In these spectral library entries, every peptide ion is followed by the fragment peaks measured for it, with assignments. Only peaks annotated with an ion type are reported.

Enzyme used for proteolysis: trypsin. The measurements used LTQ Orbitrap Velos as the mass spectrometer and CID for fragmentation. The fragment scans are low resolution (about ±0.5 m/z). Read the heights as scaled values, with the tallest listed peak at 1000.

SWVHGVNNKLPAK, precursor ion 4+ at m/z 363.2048
```text
246.10 (83) <a2>
255.74 (25) <b4^2>
274.10 (117) <b2>
315.19 (88) <y3>
393.07 (1000) <y7^2 or y11^3>
428.27 (24) <y4>
455.09 (290) <y12^3>
470.90 (96) <y9^2>
```
How sure: 0.99

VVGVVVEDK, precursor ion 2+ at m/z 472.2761
```text
171.09 (100) <a2>
199.07 (132) <b2>
262.14 (21) <y2>
327.25 (67) <a4>
355.28 (106) <b4>
391.29 (27) <y3>
422.81 (34) <y8^2>
426.39 (23) <a5>
454.35 (94) <b5>
455.31 (21) <b5 isotope>
463.49 (121) <prec-18^2>
490.27 (63) <y4>
553.46 (26) <b6>
589.39 (226) <y5>
590.50 (18) <y5 isotope>
682.50 (21) <b7>
745.45 (1000) <y7>
746.46 (81) <y7 isotope>
844.58 (26) <y8>
```
How sure: 0.99

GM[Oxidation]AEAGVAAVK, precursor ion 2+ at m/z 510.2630
```text
204.98 (194) <b2>
246.21 (67) <y2>
276.09 (123) <b3>
317.19 (91) <y3>
377.13 (71) <a4>
387.05 (54) <b4-18>
388.26 (227) <y4>
405.10 (190) <b4>
458.27 (62) <b5-18>
476.19 (228) <b5>
481.83 (89) <y10^2>
501.48 (347) <prec-18^2>
533.27 (45) <b6>
544.36 (523) <y6>
545.37 (51) <y6 isotope>
614.34 (39) <b7-18>
615.41 (492) <y7>
616.48 (76) <y7 isotope>
632.26 (164) <b7>
633.39 (28) <b7 isotope>
703.37 (86) <b8>
744.46 (389) <y8>
745.53 (59) <y8 isotope>
774.36 (159) <b9>
775.39 (28) <b9 isotope>
815.50 (1000) <y9>
816.49 (161) <y9 isotope>
873.40 (202) <b10>
874.43 (45) <b10 isotope>
```
How sure: 0.99